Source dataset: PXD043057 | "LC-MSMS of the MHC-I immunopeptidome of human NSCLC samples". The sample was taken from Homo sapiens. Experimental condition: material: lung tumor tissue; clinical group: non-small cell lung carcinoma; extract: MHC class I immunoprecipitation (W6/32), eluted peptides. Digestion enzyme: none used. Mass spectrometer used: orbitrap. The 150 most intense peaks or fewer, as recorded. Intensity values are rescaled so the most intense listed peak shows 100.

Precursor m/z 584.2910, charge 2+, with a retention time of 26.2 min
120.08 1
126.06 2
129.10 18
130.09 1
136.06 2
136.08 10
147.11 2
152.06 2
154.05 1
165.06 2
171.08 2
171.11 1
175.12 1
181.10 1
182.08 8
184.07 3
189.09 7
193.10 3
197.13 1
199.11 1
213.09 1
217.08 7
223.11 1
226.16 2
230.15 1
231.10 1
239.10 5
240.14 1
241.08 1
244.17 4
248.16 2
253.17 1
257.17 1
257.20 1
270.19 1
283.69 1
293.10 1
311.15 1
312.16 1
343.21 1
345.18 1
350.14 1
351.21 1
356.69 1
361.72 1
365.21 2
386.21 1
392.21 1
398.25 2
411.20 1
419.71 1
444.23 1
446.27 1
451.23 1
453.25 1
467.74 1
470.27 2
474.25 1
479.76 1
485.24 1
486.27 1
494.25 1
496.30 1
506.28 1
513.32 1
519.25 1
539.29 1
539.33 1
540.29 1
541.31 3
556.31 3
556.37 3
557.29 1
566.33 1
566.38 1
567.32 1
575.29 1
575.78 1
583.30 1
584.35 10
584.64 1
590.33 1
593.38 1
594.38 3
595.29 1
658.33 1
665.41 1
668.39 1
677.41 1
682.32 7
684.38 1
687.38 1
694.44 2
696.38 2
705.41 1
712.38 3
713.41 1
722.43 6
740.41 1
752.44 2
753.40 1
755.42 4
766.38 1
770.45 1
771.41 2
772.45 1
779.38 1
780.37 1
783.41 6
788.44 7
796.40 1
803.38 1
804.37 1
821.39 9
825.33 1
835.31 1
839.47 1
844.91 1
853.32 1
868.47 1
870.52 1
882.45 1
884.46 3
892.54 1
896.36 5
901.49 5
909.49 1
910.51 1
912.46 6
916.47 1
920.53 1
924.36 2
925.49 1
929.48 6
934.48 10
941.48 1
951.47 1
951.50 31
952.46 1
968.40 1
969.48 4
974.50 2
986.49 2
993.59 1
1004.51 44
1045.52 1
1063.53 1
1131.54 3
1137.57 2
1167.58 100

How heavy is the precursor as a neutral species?
The m/z less the proton mass (1.00728), all multiplied by 2, is 1166.567 Da.

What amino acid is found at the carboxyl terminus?
Tyrosine [Y].

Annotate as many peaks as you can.
182.08 = y1+, 239.10 = y2+, 595.29 = y5+, 682.32 = y6+, 419.71 = y7++, 951.50 = y8+, 217.08 = b2+, 486.27 = b4+, 365.21 = b6++, 929.48 = b8+, 350.14 = y3-H2O+, 821.39 = y7-NH3+, 411.20 = y7-NH3++, 934.48 = y8-NH3+, 467.74 = y8-NH3++, 1063.53 = y9-NH3+, 312.16 = b3-H2O+, 712.38 = b6-NH3+, 356.69 = b6-NH3++, 783.41 = b7-NH3+, 392.21 = b7-NH3++, 912.46 = b8-NH3+, 969.48 = b9-NH3+, 485.24 = b9-NH3++, 189.09 = a2+, 901.49 = a8+, 575.78 = prec-NH3++, 1167.58 = prec+, 136.08 = immonium Y

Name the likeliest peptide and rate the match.
SEIRSRAEGY (0.99)

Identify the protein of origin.
Phospholipid-transporting ATPase IA (ATP8A1, Q9Y2Q0), residues 9 to 18.

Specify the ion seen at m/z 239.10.
The signal at m/z 239.10 corresponds to y2+, namely the last 2 residues (GY), charge 1+.

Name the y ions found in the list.
y1, y2, y5, y6, y7 and y8.